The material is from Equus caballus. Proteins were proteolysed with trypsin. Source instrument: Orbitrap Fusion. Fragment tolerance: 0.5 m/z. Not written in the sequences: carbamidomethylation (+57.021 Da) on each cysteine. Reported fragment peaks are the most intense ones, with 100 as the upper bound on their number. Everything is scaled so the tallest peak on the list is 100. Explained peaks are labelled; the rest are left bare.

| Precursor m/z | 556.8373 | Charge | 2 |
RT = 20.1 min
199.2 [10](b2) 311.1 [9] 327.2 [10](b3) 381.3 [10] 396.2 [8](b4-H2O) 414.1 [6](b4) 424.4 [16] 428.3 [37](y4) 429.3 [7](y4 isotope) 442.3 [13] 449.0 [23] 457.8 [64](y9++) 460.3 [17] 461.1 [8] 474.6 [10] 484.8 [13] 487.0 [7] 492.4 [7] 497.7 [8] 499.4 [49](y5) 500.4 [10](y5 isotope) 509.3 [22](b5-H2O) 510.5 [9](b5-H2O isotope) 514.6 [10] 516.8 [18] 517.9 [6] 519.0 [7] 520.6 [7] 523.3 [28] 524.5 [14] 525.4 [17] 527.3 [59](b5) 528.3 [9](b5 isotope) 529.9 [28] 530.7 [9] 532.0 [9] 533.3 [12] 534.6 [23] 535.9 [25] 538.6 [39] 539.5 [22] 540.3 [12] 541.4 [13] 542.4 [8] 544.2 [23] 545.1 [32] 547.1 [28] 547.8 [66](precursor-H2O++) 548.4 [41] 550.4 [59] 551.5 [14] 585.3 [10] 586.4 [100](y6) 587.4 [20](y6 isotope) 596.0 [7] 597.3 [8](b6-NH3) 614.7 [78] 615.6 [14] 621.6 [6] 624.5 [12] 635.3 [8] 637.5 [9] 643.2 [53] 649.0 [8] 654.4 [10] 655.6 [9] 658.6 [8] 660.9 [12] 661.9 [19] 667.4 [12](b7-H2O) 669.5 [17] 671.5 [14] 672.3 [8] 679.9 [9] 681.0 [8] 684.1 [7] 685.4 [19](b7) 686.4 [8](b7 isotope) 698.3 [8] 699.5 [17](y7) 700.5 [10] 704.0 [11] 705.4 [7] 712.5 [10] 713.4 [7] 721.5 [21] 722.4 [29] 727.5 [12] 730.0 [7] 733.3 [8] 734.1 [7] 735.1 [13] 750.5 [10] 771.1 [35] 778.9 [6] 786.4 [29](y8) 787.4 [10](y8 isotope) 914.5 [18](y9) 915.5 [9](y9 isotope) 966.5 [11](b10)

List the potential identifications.
VVQSLSAPALK, probability 0.99

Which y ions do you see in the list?
y4, y5, y6, y7, y8 and y9.